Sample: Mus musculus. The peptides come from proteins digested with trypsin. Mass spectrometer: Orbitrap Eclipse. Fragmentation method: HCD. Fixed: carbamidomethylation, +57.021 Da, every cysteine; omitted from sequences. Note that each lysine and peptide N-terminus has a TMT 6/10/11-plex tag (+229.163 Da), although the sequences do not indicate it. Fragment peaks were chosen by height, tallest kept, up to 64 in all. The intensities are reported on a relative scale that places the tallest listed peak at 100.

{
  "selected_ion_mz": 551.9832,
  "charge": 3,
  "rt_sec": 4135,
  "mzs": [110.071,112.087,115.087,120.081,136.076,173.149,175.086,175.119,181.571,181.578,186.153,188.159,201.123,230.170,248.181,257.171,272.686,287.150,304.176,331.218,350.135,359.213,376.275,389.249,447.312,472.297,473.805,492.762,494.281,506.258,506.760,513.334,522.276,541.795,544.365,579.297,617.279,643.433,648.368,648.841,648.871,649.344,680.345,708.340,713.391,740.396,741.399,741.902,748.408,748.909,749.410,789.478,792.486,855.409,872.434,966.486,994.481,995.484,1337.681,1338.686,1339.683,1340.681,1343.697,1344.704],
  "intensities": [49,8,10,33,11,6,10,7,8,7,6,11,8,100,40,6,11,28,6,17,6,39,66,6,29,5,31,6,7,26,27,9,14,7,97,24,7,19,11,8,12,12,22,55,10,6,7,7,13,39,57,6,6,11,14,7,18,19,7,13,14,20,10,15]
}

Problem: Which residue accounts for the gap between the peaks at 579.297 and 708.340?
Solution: The interval measures 129.043 and matches glutamate (E), residue mass 129.043.

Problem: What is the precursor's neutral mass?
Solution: The m/z less the proton mass (1.00728), all multiplied by 3, is 1652.928 Da.

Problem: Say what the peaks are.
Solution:
  230.170 tag ion
  544.365 y3
  376.275 y1
  708.340 b4
  359.213 b1
  120.081 imm(F)
  473.805 y6 2+
  447.312 y2
  506.760 b6 2+ isotope
  506.258 b6 2+
  579.297 b3
  680.345 a4
  643.433 y4
  995.484 b6-NH3 isotope
  994.481 b6-NH3
  331.218 a1
  522.276 b2
  648.871 y9 2+ isotope
  272.686 y3 2+
  855.409 b5
  648.368 y9 2+
  136.076 imm(Y)
  112.087 imm(R-NH3)
  494.281 a2
  304.176 internal FR
  350.135 internal YGE

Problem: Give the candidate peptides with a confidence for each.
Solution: EYGEFRVPAK
Probability correct: 99%

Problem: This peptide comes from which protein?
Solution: Kalirin (Kalrn, A2CG49), residues 1146 to 1155.

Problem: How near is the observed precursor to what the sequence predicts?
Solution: Compared with the calculated m/z (551.9837), the error amounts to -0.9 ppm.